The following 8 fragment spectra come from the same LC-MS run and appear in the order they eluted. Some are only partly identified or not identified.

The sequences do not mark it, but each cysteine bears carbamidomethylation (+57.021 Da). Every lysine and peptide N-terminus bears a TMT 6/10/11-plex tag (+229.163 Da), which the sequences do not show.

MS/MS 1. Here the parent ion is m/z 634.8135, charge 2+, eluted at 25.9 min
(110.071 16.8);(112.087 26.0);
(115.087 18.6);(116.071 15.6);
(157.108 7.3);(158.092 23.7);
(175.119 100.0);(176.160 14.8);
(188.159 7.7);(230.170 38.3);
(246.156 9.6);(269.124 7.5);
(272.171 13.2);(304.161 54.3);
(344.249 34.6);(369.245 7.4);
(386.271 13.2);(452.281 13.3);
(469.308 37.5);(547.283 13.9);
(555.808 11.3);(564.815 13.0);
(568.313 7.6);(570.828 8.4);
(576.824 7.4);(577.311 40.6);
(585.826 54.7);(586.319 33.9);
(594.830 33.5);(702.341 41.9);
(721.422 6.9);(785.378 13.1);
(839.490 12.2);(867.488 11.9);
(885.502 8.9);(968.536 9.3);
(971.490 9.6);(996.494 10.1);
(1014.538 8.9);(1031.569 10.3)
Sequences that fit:
1. RT[+79.9663]PTAEER (very strong)
Backbone bonds with an ion: 4 of 7 | Protein: Alpha-ketoglutarate-dependent dioxygenase FTO (FTO, Q9C0B1) | Residues: 3-10
Fragment ions: 112.087 -> imm R-NH3; 157.108 -> y1-H2O; 158.092 -> y1-NH3; 175.119 -> y1; 230.170 -> intact tag; 304.161 -> y2; 386.271 -> b1; 469.308 -> b2-H3PO4; 585.826 -> prec-H3PO4²⁺; 702.341 -> y6; 785.378 -> y7-H3PO4; 867.488 -> b6-H3PO4

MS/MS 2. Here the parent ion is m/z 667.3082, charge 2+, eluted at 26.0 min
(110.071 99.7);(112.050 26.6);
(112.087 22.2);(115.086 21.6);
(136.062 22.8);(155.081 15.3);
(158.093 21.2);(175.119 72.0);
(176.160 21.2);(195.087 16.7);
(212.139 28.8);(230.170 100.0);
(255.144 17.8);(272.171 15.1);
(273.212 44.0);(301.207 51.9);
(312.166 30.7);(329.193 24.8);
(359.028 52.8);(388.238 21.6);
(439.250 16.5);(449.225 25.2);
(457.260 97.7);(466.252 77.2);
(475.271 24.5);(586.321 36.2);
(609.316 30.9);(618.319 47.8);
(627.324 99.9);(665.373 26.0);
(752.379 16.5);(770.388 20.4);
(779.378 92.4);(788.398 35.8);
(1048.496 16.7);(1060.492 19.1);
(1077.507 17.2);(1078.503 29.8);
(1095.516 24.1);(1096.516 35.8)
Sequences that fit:
1. ASS[+79.9663]PSEHGPR (strong)
Backbone bonds with an ion: 7 of 9 | Protein: Three-prime repair exonuclease 1 (TREX1, Q9NSU2) | Residues: 165-174
Fragment ions: 110.071 -> imm H; 112.087 -> imm R-NH3; 155.081 -> int(GP); 158.093 -> y1-NH3; 175.119 -> y1; 195.087 -> int(HG); 230.170 -> intact tag; 255.144 -> y2-NH3; 272.171 -> y2; 273.212 -> a1; 301.207 -> b1; 312.166 -> y3-NH3; 329.193 -> y3; 388.238 -> b2; 449.225 -> y4-NH3; 457.260 -> b3-H3PO4; 466.252 -> y4; 618.319 -> prec-H3PO4²⁺; 770.388 -> b6-H3PO4; 779.378 -> y7

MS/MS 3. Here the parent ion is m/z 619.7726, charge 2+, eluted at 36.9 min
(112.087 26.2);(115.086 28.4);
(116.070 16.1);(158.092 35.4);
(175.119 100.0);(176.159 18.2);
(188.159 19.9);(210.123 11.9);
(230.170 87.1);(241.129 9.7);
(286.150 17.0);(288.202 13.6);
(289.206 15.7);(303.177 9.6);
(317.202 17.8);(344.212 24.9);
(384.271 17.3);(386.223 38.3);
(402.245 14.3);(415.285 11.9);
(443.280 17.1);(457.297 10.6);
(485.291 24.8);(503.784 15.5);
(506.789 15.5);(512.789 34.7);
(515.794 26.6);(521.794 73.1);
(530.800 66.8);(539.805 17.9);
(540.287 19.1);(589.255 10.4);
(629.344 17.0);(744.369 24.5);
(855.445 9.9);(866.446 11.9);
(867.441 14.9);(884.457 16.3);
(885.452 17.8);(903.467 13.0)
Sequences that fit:
1. SS[+79.9663]VSS[+79.9663]VGAR (weak)
2. SS[+79.9663]VS[+79.9663]SVGAR (weak)
Fragment ions for the first candidate: 112.087 -> imm R-NH3; 158.092 -> y1-NH3; 175.119 -> y1; 230.170 -> intact tag; 286.150 -> y3-NH3; 289.206 -> a1; 303.177 -> y3; 317.202 -> b1; 386.223 -> b2-H3PO4; 402.245 -> y4; 485.291 -> b3-H3PO4

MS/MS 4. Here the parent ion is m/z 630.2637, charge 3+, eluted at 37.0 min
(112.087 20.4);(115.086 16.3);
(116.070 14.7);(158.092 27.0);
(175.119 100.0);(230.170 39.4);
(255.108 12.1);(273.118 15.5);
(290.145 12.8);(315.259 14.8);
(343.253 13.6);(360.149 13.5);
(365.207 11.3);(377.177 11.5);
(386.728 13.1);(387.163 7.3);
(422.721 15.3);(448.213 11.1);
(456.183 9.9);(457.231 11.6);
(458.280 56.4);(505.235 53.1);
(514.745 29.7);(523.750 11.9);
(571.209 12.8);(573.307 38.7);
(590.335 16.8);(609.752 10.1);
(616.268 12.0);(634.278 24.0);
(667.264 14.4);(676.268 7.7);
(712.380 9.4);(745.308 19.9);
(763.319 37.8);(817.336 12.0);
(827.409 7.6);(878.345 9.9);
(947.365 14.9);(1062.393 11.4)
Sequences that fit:
1. IDDRDS[+79.9663]DEEGASDR (very strong)
Backbone bonds with an ion: 13 of 13 | Protein: ATP-dependent RNA helicase DDX54 (DDX54, Q8TDD1) | Residues: 777-790
Fragment ions: 112.087 -> imm R-NH3; 158.092 -> y1-NH3; 175.119 -> y1; 230.170 -> intact tag; 273.118 -> y2-NH3; 290.145 -> y2; 315.259 -> a1; 343.253 -> b1; 360.149 -> y3-NH3; 365.207 -> b4²⁺; 377.177 -> y3; 387.163 -> int(DDR); 422.721 -> b5²⁺; 448.213 -> y4; 457.231 -> b6-H3PO4²⁺; 458.280 -> b2; 505.235 -> y5; 514.745 -> b7-H3PO4²⁺; 573.307 -> b3; 609.752 -> y11-H3PO4²⁺; 616.268 -> y6-H2O; 634.278 -> y6; 667.264 -> y12-H3PO4²⁺; 712.380 -> b4-NH3; 745.308 -> y7-H2O; 763.319 -> y7; 827.409 -> b5-NH3; 878.345 -> y8; 947.365 -> y9-H3PO4; 1062.393 -> y10-H3PO4

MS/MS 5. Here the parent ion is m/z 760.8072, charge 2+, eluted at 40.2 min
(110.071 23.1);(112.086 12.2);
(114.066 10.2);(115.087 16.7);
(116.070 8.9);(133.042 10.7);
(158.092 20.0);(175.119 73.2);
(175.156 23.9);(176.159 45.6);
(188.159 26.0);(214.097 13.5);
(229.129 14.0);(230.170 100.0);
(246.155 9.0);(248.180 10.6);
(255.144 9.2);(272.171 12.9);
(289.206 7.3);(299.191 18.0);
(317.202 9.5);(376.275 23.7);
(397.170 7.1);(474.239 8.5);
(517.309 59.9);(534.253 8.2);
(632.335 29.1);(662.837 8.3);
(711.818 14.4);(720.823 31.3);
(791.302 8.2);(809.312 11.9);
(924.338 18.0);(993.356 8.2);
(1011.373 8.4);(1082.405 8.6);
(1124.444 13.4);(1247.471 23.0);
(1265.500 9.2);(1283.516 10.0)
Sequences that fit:
1. S[+79.9663]GCCDDSALAR (very strong)
Backbone bonds with an ion: 5 of 10 | Protein: Calmodulin-regulated spectrin-associated protein 3 (CAMSAP3, Q9P1Y5) | Residues: 1020-1030
Fragment ions: 112.086 -> imm R-NH3; 133.042 -> imm C(cam); 158.092 -> y1-NH3; 175.119 -> y1; 229.129 -> y2-NH3; 230.170 -> intact tag; 246.155 -> y2; 397.170 -> b1; 517.309 -> y5; 632.335 -> y6; 711.818 -> prec-H3PO4²⁺; 791.302 -> b5-H3PO4; 993.356 -> b7-H3PO4; 1124.444 -> y10

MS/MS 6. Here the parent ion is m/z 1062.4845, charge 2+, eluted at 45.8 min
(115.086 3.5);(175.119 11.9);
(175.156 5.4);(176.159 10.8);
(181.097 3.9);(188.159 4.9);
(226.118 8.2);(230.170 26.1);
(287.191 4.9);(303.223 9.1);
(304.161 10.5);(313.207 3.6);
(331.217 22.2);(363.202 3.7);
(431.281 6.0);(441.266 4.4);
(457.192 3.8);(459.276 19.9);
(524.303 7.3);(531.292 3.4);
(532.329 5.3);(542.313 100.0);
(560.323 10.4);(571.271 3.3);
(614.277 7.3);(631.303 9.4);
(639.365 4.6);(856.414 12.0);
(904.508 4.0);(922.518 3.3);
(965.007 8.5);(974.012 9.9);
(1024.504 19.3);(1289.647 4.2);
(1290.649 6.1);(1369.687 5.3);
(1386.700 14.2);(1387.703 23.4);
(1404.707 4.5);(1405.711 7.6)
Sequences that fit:
1. TQT[+79.9663]PPVS[+79.9663]PAPQPTEER (very strong)
Backbone bonds with an ion: 7 of 15 | Protein: Src substrate cortactin (CTTN, Q14247) | Residues: 399-414
Fragment ions: 175.119 -> y1; 226.118 -> int(PQ); 230.170 -> intact tag; 303.223 -> a1; 304.161 -> y2; 331.217 -> b1; 431.281 -> a2; 441.266 -> b2-H2O; 457.192 -> int(PTEE); 459.276 -> b2; 542.313 -> b3-H3PO4; 614.277 -> y5-NH3; 631.303 -> y5; 639.365 -> b4-H3PO4; 856.414 -> y7; 1024.504 -> y9; 1289.647 -> y12-H3PO4; 1290.649 -> y12-H3PO4 13C; 1386.700 -> y13-H3PO4; 1387.703 -> y13-H3PO4 13C

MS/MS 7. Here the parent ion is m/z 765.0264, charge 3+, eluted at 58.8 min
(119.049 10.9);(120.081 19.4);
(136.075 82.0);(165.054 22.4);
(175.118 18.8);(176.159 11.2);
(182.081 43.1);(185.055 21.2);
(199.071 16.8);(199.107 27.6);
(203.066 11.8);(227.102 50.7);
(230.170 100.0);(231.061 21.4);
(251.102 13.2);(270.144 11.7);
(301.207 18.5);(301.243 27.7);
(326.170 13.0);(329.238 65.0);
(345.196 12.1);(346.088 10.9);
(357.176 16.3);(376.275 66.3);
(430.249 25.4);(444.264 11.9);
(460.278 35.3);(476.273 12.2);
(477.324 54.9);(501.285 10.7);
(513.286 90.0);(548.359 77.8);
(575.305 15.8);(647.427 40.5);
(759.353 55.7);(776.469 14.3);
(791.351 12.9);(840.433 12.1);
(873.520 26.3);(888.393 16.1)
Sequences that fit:
1. AET[+79.9663]PTES[+79.9663]VSEPEVATK (moderate)
2. AET[+79.9663]PTESVS[+79.9663]EPEVATK (very weak)
3. AET[+79.9663]PT[+79.9663]ESVSEPEVATK (very weak)
Protein: DNA ligase 1 (LIG1, P18858) | Residues: 193-208
Fragment ions for the first candidate: 199.107 -> int(PT); 227.102 -> int(EP); 230.170 -> intact tag; 301.207 -> b1; 326.170 -> int(PEV); 376.275 -> y1; 430.249 -> b2; 477.324 -> y2; 513.286 -> b3-H3PO4; 548.359 -> y3; 647.427 -> y4; 759.353 -> prec-NH3³⁺; 776.469 -> y5; 791.351 -> b5-H2O; 840.433 -> b6-H3PO4; 873.520 -> y6

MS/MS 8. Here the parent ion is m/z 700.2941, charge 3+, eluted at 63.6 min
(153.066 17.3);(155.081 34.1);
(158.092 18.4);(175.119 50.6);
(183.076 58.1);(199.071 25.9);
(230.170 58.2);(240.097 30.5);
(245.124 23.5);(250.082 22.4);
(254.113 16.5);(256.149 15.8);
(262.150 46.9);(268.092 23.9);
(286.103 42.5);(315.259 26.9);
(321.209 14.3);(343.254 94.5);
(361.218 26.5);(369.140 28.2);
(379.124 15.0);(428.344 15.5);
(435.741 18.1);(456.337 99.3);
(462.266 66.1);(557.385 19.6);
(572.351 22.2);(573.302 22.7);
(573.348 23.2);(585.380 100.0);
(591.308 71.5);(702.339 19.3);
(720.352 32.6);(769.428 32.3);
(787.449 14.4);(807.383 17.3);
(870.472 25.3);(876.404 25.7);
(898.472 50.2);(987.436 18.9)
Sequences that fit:
1. LLEDS[+79.9663]EES[+79.9663]SEETVSR (strong)
Backbone bonds with an ion: 10 of 14 | Protein: Pre-mRNA-splicing factor ATP-dependent RNA helicase DHX16 (DHX16, O60231) | Residues: 99-113
Fragment ions: 158.092 -> y1-NH3; 175.119 -> y1; 230.170 -> intact tag; 245.124 -> y2-NH3; 262.150 -> y2; 315.259 -> a1; 343.254 -> b1; 361.218 -> y3; 428.344 -> a2; 456.337 -> b2; 462.266 -> y4; 557.385 -> a3; 573.302 -> y5-H2O; 585.380 -> b3; 591.308 -> y5; 702.339 -> y6-H2O; 720.352 -> y6; 769.428 -> b5-H3PO4; 807.383 -> y7; 876.404 -> y8-H3PO4; 898.472 -> b6-H3PO4

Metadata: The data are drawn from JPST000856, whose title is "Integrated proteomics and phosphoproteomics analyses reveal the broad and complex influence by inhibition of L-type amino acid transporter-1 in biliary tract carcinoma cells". The sample material stems from Homo sapiens. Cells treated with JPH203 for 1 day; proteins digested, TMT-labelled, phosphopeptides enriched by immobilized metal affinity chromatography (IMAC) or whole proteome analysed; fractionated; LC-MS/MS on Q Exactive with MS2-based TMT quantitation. Recorded for this sample: strain: KKU-100; material: biliary tract cancer cells; extract: IMAC phosphopeptide enrichment. Proteins were cut into peptides with trypsin. Instrument used: Q Exactive.